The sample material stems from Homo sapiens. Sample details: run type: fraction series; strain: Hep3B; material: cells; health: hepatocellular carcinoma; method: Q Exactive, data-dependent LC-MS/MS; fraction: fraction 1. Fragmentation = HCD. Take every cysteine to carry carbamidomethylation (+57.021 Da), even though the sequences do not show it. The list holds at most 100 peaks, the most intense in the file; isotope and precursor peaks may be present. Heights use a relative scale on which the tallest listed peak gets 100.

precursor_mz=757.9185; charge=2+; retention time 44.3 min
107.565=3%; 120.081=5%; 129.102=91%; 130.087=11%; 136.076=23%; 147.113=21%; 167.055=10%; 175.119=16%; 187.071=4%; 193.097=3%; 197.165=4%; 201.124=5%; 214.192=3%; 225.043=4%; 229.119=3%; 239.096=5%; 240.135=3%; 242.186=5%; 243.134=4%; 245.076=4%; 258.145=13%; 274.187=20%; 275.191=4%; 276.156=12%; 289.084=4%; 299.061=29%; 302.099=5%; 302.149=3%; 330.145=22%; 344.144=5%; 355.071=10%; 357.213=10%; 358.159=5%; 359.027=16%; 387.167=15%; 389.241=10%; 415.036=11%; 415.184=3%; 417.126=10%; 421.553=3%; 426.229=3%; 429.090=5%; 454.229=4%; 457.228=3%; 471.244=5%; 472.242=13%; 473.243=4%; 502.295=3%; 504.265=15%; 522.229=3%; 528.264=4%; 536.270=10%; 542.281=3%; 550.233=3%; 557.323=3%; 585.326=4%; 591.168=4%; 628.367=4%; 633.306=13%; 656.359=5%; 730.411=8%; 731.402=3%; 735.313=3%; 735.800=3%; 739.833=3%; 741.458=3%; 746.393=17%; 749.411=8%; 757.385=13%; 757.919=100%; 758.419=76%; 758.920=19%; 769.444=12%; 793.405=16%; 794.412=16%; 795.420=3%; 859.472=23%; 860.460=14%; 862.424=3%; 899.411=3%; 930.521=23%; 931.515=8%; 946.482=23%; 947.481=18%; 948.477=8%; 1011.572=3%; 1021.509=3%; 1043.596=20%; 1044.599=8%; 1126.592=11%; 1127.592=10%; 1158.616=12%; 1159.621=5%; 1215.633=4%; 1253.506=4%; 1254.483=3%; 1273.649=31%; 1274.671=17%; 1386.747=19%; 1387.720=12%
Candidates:
1. KLDDLALLEDLEK (99%)
Modifications: none; Molecular formula: C67H115N15O24; Mass error: -1.0 ppm; Backbone bonds with an ion: 12 of 12; Protein: Serine/threonine-protein kinase PRP4 homolog (PRP4K, Q13523); Protein's organism: Homo sapiens; Observed mass: 1513.822 Da; Stretches of unproven order: none
Marked peaks: 757.92 -> p^2, 129.10 -> y1-H2O, 758.42 -> p^2+i, 1273.65 -> y11, 930.52 -> y8, 859.47 -> y7, 147.11 -> y1, 1043.60 -> y9, 758.92 -> p^2+2i, 1386.75 -> y12, 746.39 -> y6, 504.27 -> y4, 472.24 -> b4, 633.31 -> y5, 258.15 -> y2-H2O, 276.16 -> y2, 769.44 -> b7, 1158.62 -> y10, 130.09 -> y1-NH3, 1126.59 -> b10, 1127.59 -> b10+i, 389.24 -> y3, 357.21 -> b3, 749.41 -> p-NH3^2, 1044.60 -> y9+i, 242.19 -> b2, 1159.62 -> y10+i, 656.36 -> b6, 471.24 -> int LLED, 344.14 -> int LDD, 358.16 -> int LED, 473.24 -> b4+i, 585.33 -> b5, 454.23 -> b4-H2O, 628.37 -> a6, 1011.57 -> b9, 214.19 -> a2, 415.18 -> int DDLA, 457.23 -> int LDDL